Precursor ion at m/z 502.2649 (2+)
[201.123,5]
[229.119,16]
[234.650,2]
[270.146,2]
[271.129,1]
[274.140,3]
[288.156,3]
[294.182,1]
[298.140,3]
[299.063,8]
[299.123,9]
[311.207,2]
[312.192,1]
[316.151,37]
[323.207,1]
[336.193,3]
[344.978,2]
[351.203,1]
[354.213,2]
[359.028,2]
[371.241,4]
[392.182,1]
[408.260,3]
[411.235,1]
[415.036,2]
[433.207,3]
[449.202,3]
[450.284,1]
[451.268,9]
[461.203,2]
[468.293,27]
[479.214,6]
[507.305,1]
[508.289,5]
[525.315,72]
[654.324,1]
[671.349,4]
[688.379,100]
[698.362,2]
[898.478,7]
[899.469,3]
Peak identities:
234.650: y4++
288.156: a2
294.182: int(PPV)
298.140: b2-H2O
299.123: b2-NH3
316.151: b2
351.203: int(GPPV)
354.213: y3-NH3
371.241: y3
450.284: y4-H2O
451.268: y4-NH3
461.203: b3-H2O
468.293: y4
479.214: b3
508.289: y5-NH3
525.315: y5
671.349: y6-NH3
688.379: y6
Peptide: DK(+72.02)YGPPVR
How sure: good
Competing matches: none found
Chemical formula: C45H70N12O14
Monoisotopic mass: 1002.5134 Da
Error: +1.8 ppm
Bond coverage: 4 of 7
Organism: Homo sapiens
Precursor neutral mass: 1002.515 Da
Order taken from the database: D1-K2, P6-R8

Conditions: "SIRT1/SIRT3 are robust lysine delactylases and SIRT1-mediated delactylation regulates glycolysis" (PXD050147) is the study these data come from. Origin (species): Homo sapiens. Sample conditions: strain: HepG2; material: cells; health: hepatoblastoma; genotype: wild type; extract: lysine lactylation peptide enrichment (pan anti-Kla). The digestion used trypsin. MS instrument: Q Exactive HF | fragmentation: HCD.